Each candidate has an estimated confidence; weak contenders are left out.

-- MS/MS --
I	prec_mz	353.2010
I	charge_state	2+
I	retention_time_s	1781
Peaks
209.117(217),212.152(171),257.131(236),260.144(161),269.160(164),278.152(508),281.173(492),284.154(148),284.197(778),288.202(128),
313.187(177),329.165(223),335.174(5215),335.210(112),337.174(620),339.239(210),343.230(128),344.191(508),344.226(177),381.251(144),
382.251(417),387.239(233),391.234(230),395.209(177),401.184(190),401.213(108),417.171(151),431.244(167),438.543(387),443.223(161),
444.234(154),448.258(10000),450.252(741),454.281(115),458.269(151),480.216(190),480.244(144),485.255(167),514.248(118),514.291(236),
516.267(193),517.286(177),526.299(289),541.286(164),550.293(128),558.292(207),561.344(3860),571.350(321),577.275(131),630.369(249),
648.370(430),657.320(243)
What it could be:
* GSIIGMK	99%
Monoisotopic mass: 704.3891 Da
Mass error: -2.3 ppm
Share of listed intensity explained: 72%
Cleavages seen: 5 of 6
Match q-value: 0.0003
Observed mass: 704.387 Da
Order taken from the database: M6-K7
Fragment annotation: 448.258 y4, 335.174 y3, 561.344 y5, 284.197 internal-IIG, 278.152 y2, 344.191 precursor-H2O 2+, 281.173 y5 2+, 648.370 y6, 630.369 y6-H2O, 541.286 b6-H2O, 260.144 y2-H2O

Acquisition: The biological material was derived from Phocaeicola dorei CL02T00C15. The study asks how Bacteroides species change Clostridioides difficile toxin expression in mixed biofilms. Proteomics compares Phocaeicola (Bacteroides) dorei biofilms grown alone with biofilms co-cultured with C. difficile, three biological replicates each. Proteolytic enzyme: trypsin. Instrument used: timsTOF Pro.